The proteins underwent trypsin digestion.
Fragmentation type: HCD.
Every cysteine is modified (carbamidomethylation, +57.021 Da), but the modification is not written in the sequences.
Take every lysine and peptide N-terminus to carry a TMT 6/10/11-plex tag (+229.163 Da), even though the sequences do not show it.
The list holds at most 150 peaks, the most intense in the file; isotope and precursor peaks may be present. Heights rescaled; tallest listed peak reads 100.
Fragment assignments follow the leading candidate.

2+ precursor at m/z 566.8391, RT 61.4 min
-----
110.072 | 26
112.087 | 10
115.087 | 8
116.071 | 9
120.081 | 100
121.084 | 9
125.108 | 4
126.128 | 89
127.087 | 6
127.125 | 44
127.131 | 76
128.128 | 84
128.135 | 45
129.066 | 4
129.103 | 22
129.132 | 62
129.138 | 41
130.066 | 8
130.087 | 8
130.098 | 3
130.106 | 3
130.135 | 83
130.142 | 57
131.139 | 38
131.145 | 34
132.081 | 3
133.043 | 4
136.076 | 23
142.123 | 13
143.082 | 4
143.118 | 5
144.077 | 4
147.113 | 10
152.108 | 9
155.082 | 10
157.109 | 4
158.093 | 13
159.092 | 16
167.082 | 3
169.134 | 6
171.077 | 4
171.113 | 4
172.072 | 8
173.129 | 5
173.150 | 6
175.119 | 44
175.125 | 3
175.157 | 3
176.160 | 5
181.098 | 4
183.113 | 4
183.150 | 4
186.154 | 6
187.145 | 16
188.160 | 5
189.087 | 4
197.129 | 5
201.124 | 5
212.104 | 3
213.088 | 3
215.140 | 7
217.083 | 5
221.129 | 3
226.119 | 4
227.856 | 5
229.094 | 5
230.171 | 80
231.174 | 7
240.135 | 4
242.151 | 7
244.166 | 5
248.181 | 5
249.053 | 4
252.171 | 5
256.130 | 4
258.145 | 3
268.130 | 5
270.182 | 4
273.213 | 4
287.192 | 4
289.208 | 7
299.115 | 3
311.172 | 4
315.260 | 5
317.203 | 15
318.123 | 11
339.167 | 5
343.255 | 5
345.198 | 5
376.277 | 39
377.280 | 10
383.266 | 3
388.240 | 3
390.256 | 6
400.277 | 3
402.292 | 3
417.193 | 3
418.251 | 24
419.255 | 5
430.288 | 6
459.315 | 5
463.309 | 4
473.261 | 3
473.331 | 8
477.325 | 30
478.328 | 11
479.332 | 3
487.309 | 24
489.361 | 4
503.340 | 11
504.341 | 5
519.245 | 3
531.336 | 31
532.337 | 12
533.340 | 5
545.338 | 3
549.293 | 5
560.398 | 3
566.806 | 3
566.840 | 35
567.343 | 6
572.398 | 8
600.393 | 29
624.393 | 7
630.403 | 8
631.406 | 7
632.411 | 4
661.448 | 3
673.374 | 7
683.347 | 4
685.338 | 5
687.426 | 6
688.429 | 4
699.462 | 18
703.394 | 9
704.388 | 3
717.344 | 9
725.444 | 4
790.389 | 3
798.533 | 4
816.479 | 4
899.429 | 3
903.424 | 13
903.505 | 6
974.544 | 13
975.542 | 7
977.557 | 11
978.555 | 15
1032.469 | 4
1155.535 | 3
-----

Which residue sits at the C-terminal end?
Arginine, i.e. R.

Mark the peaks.
126.13 is reporter, 128.13 is reporter, 130.14 is reporter, 230.17 is cleaved tag, 127.13 is reporter, 129.13 is reporter, 130.14 is reporter, 128.14 is reporter, 175.12 is y_1, 127.13 is reporter, 129.14 is reporter, 131.14 is reporter, 566.84 is prec^2, 131.15 is reporter, 600.39 is b_4, 487.31 is b_3, 699.46 is b_5, 317.20 is b_1, 158.09 is y_1-NH3, 318.12 is y_2-NH3, 112.09 is Imm-R-NH3, 703.39 is y_6, 572.40 is a_4, 231.17 is cleaved tag isotope, 289.21 is a_1, 430.29 is b_2, 567.34 is prec^2 isotope, 459.32 is a_3, 798.53 is b_6, 133.04 is Imm-C(cam), 157.11 is y_1-H2O, 816.48 is y_7, 402.29 is a_2, 417.19 is y_3-NH3

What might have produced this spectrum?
{"SLGLVVCR": "99%"}

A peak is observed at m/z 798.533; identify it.
Ion b_6 is the peak at m/z 798.533: the first 6 residues (SLGLVV), charge 1+.